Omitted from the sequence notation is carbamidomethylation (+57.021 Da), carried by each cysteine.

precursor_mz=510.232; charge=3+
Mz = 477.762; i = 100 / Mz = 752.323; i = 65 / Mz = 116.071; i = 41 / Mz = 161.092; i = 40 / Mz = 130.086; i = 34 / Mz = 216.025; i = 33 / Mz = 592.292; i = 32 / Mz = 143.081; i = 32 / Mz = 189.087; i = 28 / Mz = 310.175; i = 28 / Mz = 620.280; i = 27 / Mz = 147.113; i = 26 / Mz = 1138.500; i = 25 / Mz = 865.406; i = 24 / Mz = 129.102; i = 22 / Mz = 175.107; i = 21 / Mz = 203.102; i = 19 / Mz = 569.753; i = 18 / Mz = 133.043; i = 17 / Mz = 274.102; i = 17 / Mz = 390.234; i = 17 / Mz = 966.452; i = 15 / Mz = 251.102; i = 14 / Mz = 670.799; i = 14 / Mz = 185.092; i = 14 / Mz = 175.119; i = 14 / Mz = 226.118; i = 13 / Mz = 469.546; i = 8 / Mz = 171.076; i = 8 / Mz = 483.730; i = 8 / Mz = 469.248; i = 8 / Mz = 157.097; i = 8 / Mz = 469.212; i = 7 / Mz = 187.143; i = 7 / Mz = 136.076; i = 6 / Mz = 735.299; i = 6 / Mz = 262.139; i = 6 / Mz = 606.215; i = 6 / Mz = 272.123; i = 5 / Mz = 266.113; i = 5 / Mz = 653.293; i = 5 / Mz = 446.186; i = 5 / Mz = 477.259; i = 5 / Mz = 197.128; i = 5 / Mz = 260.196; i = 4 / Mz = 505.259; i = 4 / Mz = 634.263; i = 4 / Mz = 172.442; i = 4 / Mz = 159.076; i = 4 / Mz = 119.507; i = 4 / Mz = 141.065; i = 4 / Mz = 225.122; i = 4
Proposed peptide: STTTGDTLCSDKDK
How sure: 0.99
Modifications: only the fixed ones | Intensity explained: 59% | Bond coverage: 11 of 13 | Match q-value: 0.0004 | Precursor neutral mass: 1527.674 Da
Annotated peaks: y1 (147.113); y2 (262.139); y3 (390.234); y4 (505.259); y5 (592.292); y6 (752.323); y7 (865.406); y8 (966.452); y8^2 (483.730); y10 (1138.500); y10^2 (569.753); y11^2 (620.280); y12^2 (670.799); b2 (189.087); y1-H2O (129.102); y1-NH3 (130.086); y6-NH3 (735.299); b2-H2O (171.076); b3-H2O (272.123); a2 (161.092); internal-TG-H2O (141.065); internal-TG (159.076); internal-TT-CO (175.107); internal-TT-H2O (185.092); internal-TT (203.102); internal-TGD (274.102); internal-SDKD (446.186); imm. C(cam) (133.043)

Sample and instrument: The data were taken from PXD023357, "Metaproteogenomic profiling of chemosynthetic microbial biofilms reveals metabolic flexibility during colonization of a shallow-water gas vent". Recorded for this sample: organism: microbial mat metagenome (Epsilon- and Gammaproteobacteria); material: filamentous microbial biofilm; setting: shallow-water marine gas vent, about 3 m depth; extract: total protein, Laemmli buffer and urea, in-gel trypsin digest; method: label-free nanoLC-MS/MS, C18, Q Exactive HF, data-dependent acquisition. Peptides were generated by digestion with trypsin.